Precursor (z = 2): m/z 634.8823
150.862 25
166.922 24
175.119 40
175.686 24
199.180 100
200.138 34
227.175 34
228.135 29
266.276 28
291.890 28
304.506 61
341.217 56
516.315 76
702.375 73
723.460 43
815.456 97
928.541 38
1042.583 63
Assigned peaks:
175.12 y1
815.46 y5
928.54 y6
1042.58 y7
227.18 b2
341.22 b3
199.18 a2
200.14 internal IN-CO
228.14 internal IN
Best hit: IINLRHFK(lac)R
Confidence: moderate
Precursor neutral mass: 1267.750 Da

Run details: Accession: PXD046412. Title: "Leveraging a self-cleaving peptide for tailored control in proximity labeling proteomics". Derived from Homo sapiens. Sample conditions: material: cells; extract: streptavidin pull-down of biotinylated proteins. Proteins were cut into peptides with trypsin. What were the spectra measured on? Q Exactive HF. Processing: isotope clusters collapsed and converted to charge 1; other peaks left as measured.